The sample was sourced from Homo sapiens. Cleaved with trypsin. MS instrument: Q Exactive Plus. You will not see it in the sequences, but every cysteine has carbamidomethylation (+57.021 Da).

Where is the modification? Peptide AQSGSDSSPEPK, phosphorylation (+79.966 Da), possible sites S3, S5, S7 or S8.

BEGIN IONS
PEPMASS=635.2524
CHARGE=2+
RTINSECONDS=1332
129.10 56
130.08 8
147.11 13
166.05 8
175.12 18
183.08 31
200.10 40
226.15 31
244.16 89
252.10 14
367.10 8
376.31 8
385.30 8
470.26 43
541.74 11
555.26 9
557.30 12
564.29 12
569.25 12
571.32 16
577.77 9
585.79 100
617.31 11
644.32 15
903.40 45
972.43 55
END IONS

AQS[+79.9663]GSDSSPEPK, with S3 as the site. Putting the modification on S3 matches b3 at 367.10 and y9 at 903.40; putting it on S5 does not. A fit to b3 at 367.10, y6 at 644.32 and y9 at 903.40 is obtained with S3 and not with S7. On the basis of y5 at 557.30, y6 at 644.32 and y9 at 903.40, the site that fits is S3, not S8.

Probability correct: 95%
Peak labels:
129.10 y1-H2O
147.11 y1
183.08 b2-NH3
200.10 b2
226.15 y2-H2O
244.16 y2
367.10 b3
470.26 y4
557.30 y5
644.32 y6
903.40 y9
972.43 y10-H3PO4